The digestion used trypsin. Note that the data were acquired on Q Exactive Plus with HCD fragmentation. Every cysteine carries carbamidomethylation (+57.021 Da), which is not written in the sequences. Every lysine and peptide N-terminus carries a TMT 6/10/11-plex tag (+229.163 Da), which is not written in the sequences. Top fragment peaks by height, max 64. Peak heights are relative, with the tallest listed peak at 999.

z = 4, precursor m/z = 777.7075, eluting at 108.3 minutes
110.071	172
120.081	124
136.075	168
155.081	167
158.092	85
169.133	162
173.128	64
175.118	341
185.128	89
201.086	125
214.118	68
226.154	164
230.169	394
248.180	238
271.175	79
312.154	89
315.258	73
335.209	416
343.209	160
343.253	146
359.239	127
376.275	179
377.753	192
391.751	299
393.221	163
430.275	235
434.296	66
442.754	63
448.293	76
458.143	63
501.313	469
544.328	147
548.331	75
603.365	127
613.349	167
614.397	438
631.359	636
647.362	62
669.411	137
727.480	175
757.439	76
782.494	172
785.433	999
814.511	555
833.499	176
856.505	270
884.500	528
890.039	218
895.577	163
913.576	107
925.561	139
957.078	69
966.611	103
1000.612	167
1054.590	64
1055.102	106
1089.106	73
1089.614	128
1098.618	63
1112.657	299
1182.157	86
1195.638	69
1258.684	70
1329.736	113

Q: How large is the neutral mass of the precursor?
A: M = (m/z − 1.00728) × 4 = 3106.801 Da.

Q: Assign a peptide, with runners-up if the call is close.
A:
#1 LSGGSPGVPVDKLIAEESVSLLAAALR (99%)

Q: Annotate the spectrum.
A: 155.08 -> int(PG) | 158.09 -> y1-NH3 | 175.12 -> y1 | 185.13 -> int(IA) | 201.09 -> int(AE) | 214.12 -> int(AAA) | 230.17 -> intact tag | 271.18 -> y2-NH3 | 312.15 -> int(PVD) | 315.26 -> a1 | 343.25 -> b1 | 359.24 -> y3 | 430.28 -> y4 | 448.29 -> y9-H2O++ | 501.31 -> y5 | 544.33 -> b4 | 603.37 -> a5 | 613.35 -> b5-H2O | 614.40 -> y6 | 631.36 -> b5 | 669.41 -> int(PVDK) | 727.48 -> y7 | 757.44 -> a7 | 782.49 -> int(PVDKL) | 785.43 -> b7 | 814.51 -> y8 | 833.50 -> b13++ | 856.51 -> a8 | 884.50 -> b8 | 890.04 -> b14++ | 895.58 -> y9-H2O | 913.58 -> y9 | 925.56 -> b15++ | 957.08 -> y16++ | 1000.61 -> y10 | 1089.11 -> b18-H2O++ | 1089.61 -> b18-H2O++ iso1 | 1112.66 -> y19++ | 1182.16 -> b20-H2O++ | 1195.64 -> b11 | 1258.68 -> y12 | 1329.74 -> y13